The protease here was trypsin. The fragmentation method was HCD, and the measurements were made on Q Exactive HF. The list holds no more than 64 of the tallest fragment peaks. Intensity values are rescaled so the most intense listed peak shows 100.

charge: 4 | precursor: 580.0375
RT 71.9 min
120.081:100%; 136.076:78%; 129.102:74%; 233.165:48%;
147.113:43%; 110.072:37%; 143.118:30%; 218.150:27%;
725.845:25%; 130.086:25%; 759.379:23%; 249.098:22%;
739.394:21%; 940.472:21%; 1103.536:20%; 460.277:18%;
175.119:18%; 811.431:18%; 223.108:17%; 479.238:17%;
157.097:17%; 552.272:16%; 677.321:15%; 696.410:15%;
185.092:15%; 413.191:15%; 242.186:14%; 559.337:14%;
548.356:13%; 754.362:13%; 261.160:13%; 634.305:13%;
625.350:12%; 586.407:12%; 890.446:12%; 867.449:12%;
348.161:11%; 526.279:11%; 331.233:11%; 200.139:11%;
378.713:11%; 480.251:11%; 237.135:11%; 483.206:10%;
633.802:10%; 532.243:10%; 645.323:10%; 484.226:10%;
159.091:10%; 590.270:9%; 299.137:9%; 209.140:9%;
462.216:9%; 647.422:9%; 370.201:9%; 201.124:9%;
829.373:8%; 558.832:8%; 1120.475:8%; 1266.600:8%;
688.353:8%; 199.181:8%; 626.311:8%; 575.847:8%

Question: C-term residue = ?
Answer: K, that is, lysine.

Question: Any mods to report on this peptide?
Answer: None.

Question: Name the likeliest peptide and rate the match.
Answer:
* LFQHVNQPSYYEDHVEIAK [0.99]

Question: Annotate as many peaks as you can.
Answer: 110.072 = imm. H | 120.081 = imm. F | 129.102 = y1-H2O+ | 130.086 = y1-NH3+ | 136.076 = imm. Y | 147.113 = y1+ | 157.097 = internal PS-CO | 185.092 = internal PS | 200.139 = y2-H2O+ | 201.124 = y2-NH3+ | 209.140 = internal HV-CO | 218.150 = y2+ | 233.165 = a2+ | 237.135 = internal HV | 261.160 = b2+ | 331.233 = y3+ | 370.201 = b6++ | 413.191 = internal FQH | 460.277 = y4+ | 479.238 = internal QHVN | 484.226 = y12+++ | 526.279 = b4+ | 552.272 = y9++ | 559.337 = y5+ | 625.350 = b5+ | 633.802 = y10++ | 634.305 = y10++ isotope | 677.321 = y11++ | 696.410 = y6+ | 725.845 = y12++ | 739.394 = b6+ | 811.431 = y7+ | 867.449 = b7+ | 940.472 = y8+ | 1103.536 = y9+ | 1266.600 = y10+

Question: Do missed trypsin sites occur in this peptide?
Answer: No missed cleavages.